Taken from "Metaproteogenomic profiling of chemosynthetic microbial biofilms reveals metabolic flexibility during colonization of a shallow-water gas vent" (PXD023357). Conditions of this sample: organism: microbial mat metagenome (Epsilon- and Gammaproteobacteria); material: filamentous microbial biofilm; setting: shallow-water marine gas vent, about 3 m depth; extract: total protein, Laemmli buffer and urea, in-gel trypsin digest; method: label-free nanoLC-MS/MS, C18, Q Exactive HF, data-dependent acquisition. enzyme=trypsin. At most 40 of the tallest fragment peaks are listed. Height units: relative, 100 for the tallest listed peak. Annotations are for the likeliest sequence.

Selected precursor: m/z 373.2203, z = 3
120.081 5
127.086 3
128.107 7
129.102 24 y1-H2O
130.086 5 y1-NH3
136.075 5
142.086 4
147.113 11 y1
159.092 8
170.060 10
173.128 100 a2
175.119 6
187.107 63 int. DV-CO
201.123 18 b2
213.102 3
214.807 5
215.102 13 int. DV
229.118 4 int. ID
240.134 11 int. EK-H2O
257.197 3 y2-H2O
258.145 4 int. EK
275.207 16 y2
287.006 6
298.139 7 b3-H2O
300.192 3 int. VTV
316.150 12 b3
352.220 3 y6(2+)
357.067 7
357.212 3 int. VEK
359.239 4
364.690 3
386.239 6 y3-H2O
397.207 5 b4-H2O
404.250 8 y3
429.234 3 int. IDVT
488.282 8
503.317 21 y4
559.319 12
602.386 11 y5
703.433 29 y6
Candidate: SIDVTVVEKK
Estimated probability: 0.99
Alternative assignments: none close
Modifications: none
Chemical formula: C49H88N12O17
Theoretical neutral mass: 1116.6390 Da
Intensity explained: 80%
Neutral mass: 1116.639 Da
Residues the ladder does not order: S1-I2